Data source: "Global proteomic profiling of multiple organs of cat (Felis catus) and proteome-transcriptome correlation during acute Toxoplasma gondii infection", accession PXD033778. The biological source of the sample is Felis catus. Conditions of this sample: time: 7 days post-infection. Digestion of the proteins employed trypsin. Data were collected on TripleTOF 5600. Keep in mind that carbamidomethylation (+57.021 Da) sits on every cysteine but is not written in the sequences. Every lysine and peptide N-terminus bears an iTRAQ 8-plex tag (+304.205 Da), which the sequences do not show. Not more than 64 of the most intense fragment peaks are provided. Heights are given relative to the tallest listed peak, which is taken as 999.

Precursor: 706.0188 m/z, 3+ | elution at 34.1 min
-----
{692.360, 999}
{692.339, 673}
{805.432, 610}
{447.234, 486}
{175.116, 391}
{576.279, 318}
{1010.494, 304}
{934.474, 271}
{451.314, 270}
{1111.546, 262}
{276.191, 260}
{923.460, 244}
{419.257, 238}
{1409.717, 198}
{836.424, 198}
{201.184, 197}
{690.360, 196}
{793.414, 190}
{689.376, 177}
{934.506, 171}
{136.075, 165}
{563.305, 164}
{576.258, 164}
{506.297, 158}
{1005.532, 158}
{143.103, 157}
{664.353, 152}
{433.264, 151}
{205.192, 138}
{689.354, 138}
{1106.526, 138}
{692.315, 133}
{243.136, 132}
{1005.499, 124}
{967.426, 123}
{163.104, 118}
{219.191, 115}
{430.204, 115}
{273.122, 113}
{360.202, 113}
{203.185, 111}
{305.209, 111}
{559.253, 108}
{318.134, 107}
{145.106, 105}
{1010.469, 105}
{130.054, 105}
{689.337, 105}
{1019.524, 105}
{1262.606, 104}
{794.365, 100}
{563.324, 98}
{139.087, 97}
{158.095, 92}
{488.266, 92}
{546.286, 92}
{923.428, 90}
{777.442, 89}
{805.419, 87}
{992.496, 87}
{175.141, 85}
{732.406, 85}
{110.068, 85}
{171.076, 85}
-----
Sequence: NSGELEATSSFLESGQR
Estimated probability: 0.99
Calculated mass: 2115.0387 Da
Bonds covered: 15 of 16
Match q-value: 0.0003
From protein: Telomeric repeat-binding factor 2-interacting protein 1 (TERF2IP, A0ABI7W8C4)
Protein positions: 348-364
Residues the ladder does not order: G15-Q16
Explained peaks: 692.360 b4, 805.432 b5, 447.234 y4, 175.116 y1, 576.279 y5, 1010.494 y9, 934.474 b6, 1111.546 y10, 923.460 y8, 419.257 b1, 836.424 y7, 563.305 b3, 506.297 b2, 1005.532 b7, 689.354 y6, 243.136 int. EL, 430.204 y4-NH3, 273.122 int. SGQ, 360.202 y3, 559.253 y5-NH3, 1262.606 b10-H2O, 158.095 y1-NH3, 546.286 b3-NH3, 777.442 a5, 992.496 y9-H2O